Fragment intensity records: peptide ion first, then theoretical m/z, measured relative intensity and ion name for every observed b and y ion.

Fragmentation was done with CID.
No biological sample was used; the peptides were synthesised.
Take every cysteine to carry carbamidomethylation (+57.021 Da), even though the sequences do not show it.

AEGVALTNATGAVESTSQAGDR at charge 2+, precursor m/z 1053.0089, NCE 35
347.167 8 y3
357.177 1 b4
418.204 13 y4
428.214 3 b5
541.298 8 b6
546.263 7 y5
633.295 28 y6
642.346 12 b7
732.340 3 y15(2+)
734.343 21 y7
756.389 6 b8
782.864 5 y16(2+)
821.375 68 y8
827.426 18 b9
839.406 9 y17(2+)
874.924 14 y18(2+)
924.458 4 y19(2+)
928.473 18 b10
950.417 100 y9
952.969 11 y20(2+)
985.495 9 b11
1017.490 7 y21(2+)
1056.532 2 b12
1120.523 31 y11
1155.600 28 b13
1177.544 85 y12
1278.592 69 y13
1284.643 23 b14
1349.629 40 y14
1371.675 8 b15
1463.672 45 y15
1472.723 7 b16
1559.755 4 b17
1564.720 52 y16
1677.804 17 y17
1687.813 7 b18
1748.841 11 y18
1758.850 9 b19
1930.899 5 b21

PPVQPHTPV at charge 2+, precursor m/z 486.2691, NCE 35
215.139 93 y2
316.187 13 y3
379.203 20 b7(2+)
422.240 7 b4
427.730 20 b8(2+)
437.743 7 y8(2+)
656.352 20 b6
757.399 100 b7

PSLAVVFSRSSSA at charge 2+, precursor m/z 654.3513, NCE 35
264.119 2 y3
298.176 8 b3
351.151 8 y4
369.213 22 b4
371.180 2 y7(2+)
468.282 31 b5
470.248 4 y9(2+)
479.279 7 b9(2+)
505.767 4 y10(2+)
507.252 19 y5
522.795 18 b10(2+)
562.309 5 y11(2+)
566.311 21 b11(2+)
567.350 34 b6
594.284 69 y6
605.825 6 y12(2+)
609.828 40 b12(2+)
714.419 15 b7
741.353 72 y7
801.451 9 b8
840.421 100 y8
939.489 39 y9
957.552 15 b9
1010.527 18 y10
1044.584 8 b10
1123.611 7 y11
1131.616 9 b11
1210.643 3 y12

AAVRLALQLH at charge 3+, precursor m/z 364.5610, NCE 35
143.081 7 b2
242.150 2 b3
256.171 4 b5(2+)
291.690 12 b6(2+)
348.232 4 b7(2+)
397.219 3 y3
398.251 2 b4
412.261 1 b8(2+)
425.767 4 y7(2+)
475.301 100 y8(2+)
510.303 19 y4
511.335 9 b5
582.372 2 b6

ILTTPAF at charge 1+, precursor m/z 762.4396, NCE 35
227.175 2 b2
237.123 2 y2
334.176 100 y3
429.271 9 b4
435.224 23 y4
526.324 6 b5
536.271 9 y5
597.361 46 b6
649.356 4 y6

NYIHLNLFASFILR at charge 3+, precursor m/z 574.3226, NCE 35
175.119 10 y1
201.147 9 y3(2+)
274.681 5 y4(2+)
278.114 19 b2
288.203 31 y2
318.197 9 y5(2+)
353.716 7 y6(2+)
378.195 10 b6(2+)
391.198 12 b3
401.287 43 y3
427.250 36 y7(2+)
434.737 31 b7(2+)
483.792 7 y8(2+)
508.272 67 b8(2+)
528.257 16 b4
540.814 12 y9(2+)
543.790 93 b9(2+)
548.355 62 y4
587.306 16 b10(2+)
597.356 2 y10(2+)
635.388 79 y5
641.341 7 b5
660.840 28 b11(2+)
665.885 7 y11(2+)
706.425 81 y6
717.382 21 b12(2+)
722.427 100 y12(2+)
755.383 17 b6
773.924 10 b13(2+)
803.959 10 y13(2+)
853.493 33 y7
868.468 36 b7
966.577 5 y8
1015.536 9 b8
1086.573 5 b9

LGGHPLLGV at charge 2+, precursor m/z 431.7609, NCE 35
171.113 6 b2
175.108 42 y2
231.627 1 b5(2+)
288.192 11 y3
344.711 8 b7(2+)
346.708 2 y7(2+)
365.193 40 b4
373.221 20 b8(2+)
375.219 2 y8(2+)
401.276 2 y4
462.246 2 b5
498.329 47 y5
575.330 24 b6
688.414 100 b7
692.409 10 y7
745.436 48 b8
749.430 16 y8

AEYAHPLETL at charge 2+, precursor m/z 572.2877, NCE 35
201.087 16 b2
233.150 45 y2
362.192 6 y3
364.150 10 b3
391.695 2 b7(2+)
435.187 8 b4
456.217 5 b8(2+)
472.248 11 y8(2+)
475.276 1 y4
506.740 92 b9(2+)
536.769 3 y9(2+)
709.388 17 y6
780.425 14 y7
782.383 23 b7
911.426 100 b8
943.488 50 y8
1012.473 37 b9

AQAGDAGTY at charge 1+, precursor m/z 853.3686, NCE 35
283.129 2 y2
411.187 3 y4
443.188 16 b5
514.226 22 b6
526.214 6 y5
571.247 15 b7
583.236 16 y6
654.273 100 y7
672.295 74 b8
782.332 3 y8

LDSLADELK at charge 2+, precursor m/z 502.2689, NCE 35
147.113 1 y1
229.118 36 b2
260.197 9 y2
316.150 11 b3
388.213 4 y7(2+)
389.239 7 y3
429.234 7 b4
445.727 5 y8(2+)
575.304 61 y5
615.298 4 b6
688.388 13 y6
744.341 4 b7
775.420 100 y7
857.425 4 b8
890.447 11 y8

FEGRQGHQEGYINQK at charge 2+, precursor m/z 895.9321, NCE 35
389.214 14 y3
490.241 9 b4
502.298 10 y4
535.244 2 b9(2+)
563.755 5 b10(2+)
618.299 6 b5
645.286 17 b11(2+)
665.362 7 y5
675.321 8 b6
701.829 11 b12(2+)
722.383 33 y6
729.366 2 y12(2+)
757.877 100 y13(2+)
758.850 53 b13(2+)
812.380 26 b7
822.879 69 b14(2+)
851.426 15 y7
940.438 22 b8
979.484 6 y8
1069.481 38 b9
1116.543 6 y9
1126.502 13 b10
1173.565 6 y10
1289.566 21 b11
1301.623 3 y11
1402.650 30 b12
1516.693 11 b13

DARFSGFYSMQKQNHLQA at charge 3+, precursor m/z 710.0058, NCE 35
218.114 3 y2
331.198 4 y3
343.172 2 b3
391.185 2 b7(2+)
419.730 2 y7(2+)
468.257 5 y4
472.717 3 b8(2+)
483.759 2 y8(2+)
490.241 2 b4
516.233 8 b9(2+)
549.280 4 y9(2+)
577.273 3 b5
581.753 3 b10(2+)
582.299 9 y5
592.796 4 y10(2+)
634.294 6 b6
645.782 5 b11(2+)
674.327 40 y11(2+)
747.862 3 y12(2+)
773.859 8 b13(2+)
776.372 1 y13(2+)
781.363 21 b7
819.888 3 y14(2+)
830.880 19 b14(2+)
838.453 12 y7
893.422 5 y15(2+)
899.410 64 b15(2+)
944.426 18 b8
955.952 100 b16(2+)
966.512 6 y8
971.473 4 y16(2+)
1019.981 1 b17(2+)
1031.458 16 b9
1097.552 3 y9
1162.499 8 b10
1184.584 2 y10
1290.557 8 b11

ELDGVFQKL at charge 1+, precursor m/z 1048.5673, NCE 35
388.255 12 y3
415.182 2 b4
514.251 13 b5
535.324 45 y4
634.392 5 y5
661.319 13 b6
691.414 100 y6
789.378 36 b7
806.441 28 y7
917.473 34 b8
919.525 14 y8